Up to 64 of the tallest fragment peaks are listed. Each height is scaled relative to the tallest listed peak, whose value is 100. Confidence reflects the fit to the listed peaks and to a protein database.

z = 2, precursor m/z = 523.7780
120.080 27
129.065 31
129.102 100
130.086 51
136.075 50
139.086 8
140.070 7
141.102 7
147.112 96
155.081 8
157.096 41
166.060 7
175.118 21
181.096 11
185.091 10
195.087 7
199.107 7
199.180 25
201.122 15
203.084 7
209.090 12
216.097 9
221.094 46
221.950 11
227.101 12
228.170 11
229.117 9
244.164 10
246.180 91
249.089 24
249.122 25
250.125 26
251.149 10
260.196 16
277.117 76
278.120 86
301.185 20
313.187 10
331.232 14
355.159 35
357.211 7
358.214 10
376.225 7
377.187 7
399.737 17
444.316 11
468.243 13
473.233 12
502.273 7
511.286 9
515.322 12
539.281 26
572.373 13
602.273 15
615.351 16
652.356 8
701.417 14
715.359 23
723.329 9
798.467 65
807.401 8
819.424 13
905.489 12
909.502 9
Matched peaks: y1 +K at 147.112, y2 +I at 260.196, y3 +A at 331.232, y4 +L at 444.316, y5 +Q at 572.373, y6 +E at 701.417, y7 +P at 798.467, y7++ at 399.737, b2 +M[+15.9949]T at 249.089, y1-H2O at 129.102, y1-NH3 at 130.086, b2-CH4SO at 185.091, a2 at 221.094, QLA internal at 313.187, PEQ internal at 355.159, PEQL internal at 468.243, PEQLA internal at 539.281
Peptide candidates: {"M[+15.9949]TPEQLAIK": "high"}
Chemical formula: C45H79N11O15S
Protein: 26S proteasome non-ATPase regulatory subunit 14 (Psmd14, O35593)
Taxon: Mus musculus
Order taken from the database: M1-T2

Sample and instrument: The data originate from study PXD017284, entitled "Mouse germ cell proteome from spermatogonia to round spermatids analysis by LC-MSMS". Sample organism: Mus musculus. Recorded for this sample: material: male germ cells; fraction: fraction 2. Digest: trypsin. Peptides were fragmented with HCD and the spectra were recorded on Q Exactive HF.